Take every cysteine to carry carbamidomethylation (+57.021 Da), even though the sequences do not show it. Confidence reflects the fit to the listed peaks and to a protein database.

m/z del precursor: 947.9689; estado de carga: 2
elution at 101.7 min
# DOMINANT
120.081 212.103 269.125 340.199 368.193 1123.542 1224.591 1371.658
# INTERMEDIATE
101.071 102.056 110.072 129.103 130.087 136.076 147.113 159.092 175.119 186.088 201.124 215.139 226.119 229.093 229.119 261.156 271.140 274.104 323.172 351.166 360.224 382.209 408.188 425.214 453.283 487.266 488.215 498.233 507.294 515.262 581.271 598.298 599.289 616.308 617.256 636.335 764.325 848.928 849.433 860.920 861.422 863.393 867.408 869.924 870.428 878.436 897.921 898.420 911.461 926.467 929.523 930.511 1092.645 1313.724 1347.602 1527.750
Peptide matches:
  [Carbamyl]-LPNGVFTPDFQEFVNK [0.99]
Mods: carbamylation on the N-terminus
Formula: C88H127N21O26
Theoretical neutral mass: 1893.9261 Da
Mass error: -1.5 ppm
Backbone bonds with an ion: 12 of 15
Observed mass: 1893.923 Da
Fragment matches: 101.071 imm. Q, 102.056 imm. E, 120.081 imm. F, 129.103 a1+, 130.087 y1-NH3+, 147.113 y1+, 212.103 int(PN), 261.156 y2+, 269.125 int(PNG), 271.140 int(NGV), 340.199 a3+, 351.166 b3-NH3+, 360.224 y3+, 368.193 b3+, 408.188 b4-NH3+, 425.214 b4+, 488.215 int(PDFQ), 507.294 y4+, 515.262 int(PNGVF), 616.308 int(PNGVFT), 617.256 int(PDFQE), 636.335 y5+, 764.325 int(PDFQEF), 860.920 y15-H2O++, 861.422 y15-H2O++ isotope, 869.924 y15++, 870.428 y15++ isotope, 911.461 y7+, 1123.542 y9+, 1224.591 y10+, 1371.658 y11+, 1527.750 y13+

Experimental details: The analysed material came from Homo sapiens. Conditions of this sample: material: bladder tissue; method: LC-MS/MS, Q Exactive HF. The peptides come from proteins digested with trypsin. Fragment ions were generated by HCD.